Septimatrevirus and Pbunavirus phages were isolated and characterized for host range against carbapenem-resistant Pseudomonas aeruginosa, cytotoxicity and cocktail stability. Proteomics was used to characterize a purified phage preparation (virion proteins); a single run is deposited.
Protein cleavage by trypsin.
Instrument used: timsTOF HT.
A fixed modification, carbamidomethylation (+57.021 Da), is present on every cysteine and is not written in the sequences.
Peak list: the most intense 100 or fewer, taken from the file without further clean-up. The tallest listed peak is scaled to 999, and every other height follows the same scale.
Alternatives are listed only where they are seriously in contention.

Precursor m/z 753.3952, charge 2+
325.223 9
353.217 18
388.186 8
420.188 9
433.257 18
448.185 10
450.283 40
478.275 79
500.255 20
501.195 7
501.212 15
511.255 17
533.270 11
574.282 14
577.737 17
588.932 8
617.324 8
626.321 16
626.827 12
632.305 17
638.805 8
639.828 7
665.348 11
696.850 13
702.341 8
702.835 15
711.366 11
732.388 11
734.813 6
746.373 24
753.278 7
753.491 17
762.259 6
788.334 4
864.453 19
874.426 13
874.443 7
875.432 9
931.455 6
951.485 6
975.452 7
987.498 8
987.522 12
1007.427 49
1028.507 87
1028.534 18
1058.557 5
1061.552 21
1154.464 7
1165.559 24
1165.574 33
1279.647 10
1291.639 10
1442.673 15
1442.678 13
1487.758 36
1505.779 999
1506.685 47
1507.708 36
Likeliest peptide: LNIHPGYTVGYGSK
Confidence in the match: 0.90
Also possible: none close
Chemical formula: C69H104N18O20; Theoretical neutral mass: 1504.7674 Da; Bonds covered: 8 of 13; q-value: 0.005
Fragment matches: 511.255 (y5+); 711.366 (y7+); 874.426 (y8+); 931.455 (y9+); 1028.507 (y10+); 1165.559 (y11+); 639.828 (y12++); 696.850 (y13++); 478.275 (b4+); 574.282 (y11-H2O++); 450.283 (a4+); 1505.779 (prec+); 875.432 (y8+ 13C)